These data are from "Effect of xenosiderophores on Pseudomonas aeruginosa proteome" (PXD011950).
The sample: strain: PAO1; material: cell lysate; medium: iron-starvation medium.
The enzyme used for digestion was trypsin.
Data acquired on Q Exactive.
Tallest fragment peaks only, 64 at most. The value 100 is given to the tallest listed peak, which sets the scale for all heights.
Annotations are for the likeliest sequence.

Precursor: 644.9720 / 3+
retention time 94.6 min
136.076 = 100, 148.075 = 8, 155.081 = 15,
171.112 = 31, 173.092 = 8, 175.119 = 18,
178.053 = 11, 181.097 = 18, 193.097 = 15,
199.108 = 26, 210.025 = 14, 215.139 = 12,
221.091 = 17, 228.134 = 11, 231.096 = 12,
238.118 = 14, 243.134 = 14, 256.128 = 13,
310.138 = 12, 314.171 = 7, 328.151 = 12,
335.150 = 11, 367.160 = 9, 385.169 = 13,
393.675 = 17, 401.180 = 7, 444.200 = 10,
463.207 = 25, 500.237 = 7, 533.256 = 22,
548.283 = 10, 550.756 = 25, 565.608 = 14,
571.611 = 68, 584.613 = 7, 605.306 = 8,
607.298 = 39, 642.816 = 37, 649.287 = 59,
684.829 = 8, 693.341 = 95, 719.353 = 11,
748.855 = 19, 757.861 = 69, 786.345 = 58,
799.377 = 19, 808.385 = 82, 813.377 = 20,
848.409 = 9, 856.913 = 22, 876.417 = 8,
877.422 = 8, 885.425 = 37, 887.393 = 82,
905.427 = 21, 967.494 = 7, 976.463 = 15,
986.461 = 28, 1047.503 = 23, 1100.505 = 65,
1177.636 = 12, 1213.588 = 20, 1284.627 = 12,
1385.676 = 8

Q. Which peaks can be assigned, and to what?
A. 136.08 (imm Y) | 693.34 (y11^2+) | 808.39 (y13^2+) | 887.39 (y6) | 757.86 (y12^2+) | 571.61 (y14^3+) | 1100.51 (y8) | 649.29 (b6) | 786.35 (y5) | 607.30 (y9^2+) | 885.43 (y15^2+) | 642.82 (b12^2+) | 171.11 (internal PT-CO) | 986.46 (y7) | 199.11 (internal PT) | 463.21 (y3) | 550.76 (y8^2+) | 856.91 (y14^2+) | 1213.59 (y9) | 799.38 (y13-H2O^2+) | 748.86 (y12-H2O^2+) | 175.12 (y1) | 181.10 (internal PT-H2O) | 221.09 (b2) | 393.68 (y5^2+) | 193.10 (a2) | 155.08 (internal GP) | 238.12 (internal GPT-H2O) | 385.17 (internal GPTE) | 256.13 (internal GPT) | 1284.63 (b12) | 328.15 (internal PTE) | 231.10 (internal TE) | 310.14 (internal PTE-H2O) | 335.15 (y2) | 228.13 (internal IN) | 444.20 (y6^2+) | 684.83 (y11-NH3^2+) | 173.09 (internal TA) | 1385.68 (y11) | 876.42 (y15-H2O^2+) | 500.24 (internal PTETA) | 401.18 (b4-H2O)

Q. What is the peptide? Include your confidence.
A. {"YGPTETAINVTHWQC[Carbamidomethyl]R": 0.99}